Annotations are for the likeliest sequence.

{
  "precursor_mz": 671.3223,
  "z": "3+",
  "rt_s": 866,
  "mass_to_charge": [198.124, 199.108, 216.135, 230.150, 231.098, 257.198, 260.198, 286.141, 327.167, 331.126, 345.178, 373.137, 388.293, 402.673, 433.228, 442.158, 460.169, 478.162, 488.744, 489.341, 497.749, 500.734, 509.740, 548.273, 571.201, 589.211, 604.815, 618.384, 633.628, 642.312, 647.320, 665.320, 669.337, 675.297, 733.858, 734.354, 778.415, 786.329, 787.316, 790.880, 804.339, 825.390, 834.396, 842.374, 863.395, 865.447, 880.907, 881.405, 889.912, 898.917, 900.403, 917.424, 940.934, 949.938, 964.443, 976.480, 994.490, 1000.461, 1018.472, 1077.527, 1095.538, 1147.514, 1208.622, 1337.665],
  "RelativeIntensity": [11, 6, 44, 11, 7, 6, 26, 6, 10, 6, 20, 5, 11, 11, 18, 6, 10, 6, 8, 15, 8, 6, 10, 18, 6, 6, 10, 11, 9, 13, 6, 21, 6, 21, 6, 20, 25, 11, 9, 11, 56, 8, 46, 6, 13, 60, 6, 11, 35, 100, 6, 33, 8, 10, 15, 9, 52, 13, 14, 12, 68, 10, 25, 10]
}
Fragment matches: [(198.124, "b2-H2O"), (199.108, "b2-NH3"), (216.135, "b2"), (230.150, "internal TK"), (231.098, "internal TE"), (257.198, "internal KK"), (260.198, "y2"), (327.167, "b3-H2O"), (331.126, "internal ESN"), (345.178, "b3"), (373.137, "internal NEE"), (388.293, "y3"), (402.673, "b7²⁺"), (433.228, "y7²⁺"), (460.169, "internal ESNE"), (478.162, "internal TESC(+57.02)"), (488.744, "y8-H2O²⁺"), (489.341, "y4"), (497.749, "y8²⁺"), (500.734, "b9-H2O²⁺"), (509.740, "b9²⁺"), (548.273, "y9²⁺"), (604.815, "y10²⁺"), (618.384, "y5"), (642.312, "y16³⁺"), (665.320, "prec-H2O³⁺"), (669.337, "y11²⁺"), (675.297, "b6"), (733.858, "y12²⁺"), (778.415, "y6"), (786.329, "b7-H2O"), (787.316, "b7-NH3"), (790.880, "y13²⁺"), (804.339, "b7"), (825.390, "y14-H2O²⁺"), (834.396, "y14²⁺"), (865.447, "y7"), (889.912, "y15-H2O²⁺"), (898.917, "y15²⁺"), (900.403, "b8-NH3"), (917.424, "b8"), (940.934, "b16²⁺"), (976.480, "y8-H2O"), (994.490, "y8"), (1000.461, "b9-H2O"), (1018.472, "b9"), (1077.527, "y9-H2O"), (1095.538, "y9"), (1147.514, "b10"), (1208.622, "y10"), (1337.665, "y11")]
Top candidate: SKESNEELTESC(+57.02)ETKKL
Conf.: very high
Modified residues: carbamidomethylation on C12 | Formula: C81H138N22O35S | Matched intensity: 89% | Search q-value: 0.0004 | From protein: Kininogen-1 (KNG1, P01042) | Protein's organism: Homo sapiens | Observed mass: 2010.945 Da | Residues whose order the peaks leave open: none

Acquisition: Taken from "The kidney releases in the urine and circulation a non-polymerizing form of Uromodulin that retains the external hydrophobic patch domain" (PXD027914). The biological material was derived from Homo sapiens. The sample: method: Orbitrap Fusion Lumos, chymotrypsin digest, EThcD. The enzyme used for digestion was chymotrypsin. Ions fragmented via HCD.